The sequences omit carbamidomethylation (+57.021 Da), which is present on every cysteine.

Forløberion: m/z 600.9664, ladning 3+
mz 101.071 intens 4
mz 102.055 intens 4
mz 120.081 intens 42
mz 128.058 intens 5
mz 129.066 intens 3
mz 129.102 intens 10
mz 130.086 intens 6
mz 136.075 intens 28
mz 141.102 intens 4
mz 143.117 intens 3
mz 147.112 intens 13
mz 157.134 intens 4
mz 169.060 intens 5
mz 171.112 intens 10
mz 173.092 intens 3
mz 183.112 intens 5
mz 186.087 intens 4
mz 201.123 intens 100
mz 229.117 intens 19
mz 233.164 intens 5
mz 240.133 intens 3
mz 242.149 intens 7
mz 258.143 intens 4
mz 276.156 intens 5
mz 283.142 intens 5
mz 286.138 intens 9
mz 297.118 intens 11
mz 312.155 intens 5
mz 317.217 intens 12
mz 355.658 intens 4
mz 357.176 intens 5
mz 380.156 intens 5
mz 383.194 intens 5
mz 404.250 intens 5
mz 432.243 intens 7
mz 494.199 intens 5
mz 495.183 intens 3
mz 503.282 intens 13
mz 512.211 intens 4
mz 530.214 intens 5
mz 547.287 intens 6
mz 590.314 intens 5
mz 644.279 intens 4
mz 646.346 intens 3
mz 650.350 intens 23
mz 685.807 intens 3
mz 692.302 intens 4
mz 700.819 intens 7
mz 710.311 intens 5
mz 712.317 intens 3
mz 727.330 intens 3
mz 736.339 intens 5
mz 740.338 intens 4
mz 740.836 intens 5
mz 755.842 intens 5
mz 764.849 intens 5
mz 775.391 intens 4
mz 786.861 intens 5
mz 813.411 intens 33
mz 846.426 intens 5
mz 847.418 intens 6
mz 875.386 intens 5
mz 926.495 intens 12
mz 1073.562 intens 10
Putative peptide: EGQTNPTFIYFADGLK
Probability: 99%
Also possible: none found
Calculated monoisotopic mass: 1799.8730 Da | Share of listed intensity explained: 50% | Precursor neutral mass: 1799.877 Da | Residues whose order the peaks leave open: E1-N5, P6-T7, G14-L15
Explained peaks: 120.081 (F immonium), 813.411 (y7), 136.075 (Y immonium), 650.350 (y6), 503.282 (y5), 147.112 (y1), 926.495 (y8), 317.217 (y3), 297.118 (b3-H2O), 171.112 (GL internal), 1073.562 (y9), 129.102 (y1-H2O), 286.138 (DGL internal), 432.243 (y4), 130.086 (y1-NH3), 875.386 (b8), 357.176 (ADGL internal), 710.311 (b7-H2O), 169.060 (b2-H2O), 530.214 (b5), 101.071 (Q immonium), 512.211 (b5-H2O), 102.055 (a1), 186.087 (GQ internal), 143.117 (GL-CO internal)

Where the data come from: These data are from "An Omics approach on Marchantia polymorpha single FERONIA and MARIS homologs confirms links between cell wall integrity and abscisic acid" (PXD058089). Sample species: Marchantia polymorpha. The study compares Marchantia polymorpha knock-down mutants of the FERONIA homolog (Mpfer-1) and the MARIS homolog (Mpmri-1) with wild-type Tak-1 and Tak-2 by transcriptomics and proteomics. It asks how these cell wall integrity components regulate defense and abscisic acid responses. Digestion was done with trypsin. Acquired on Q Exactive Plus with HCD.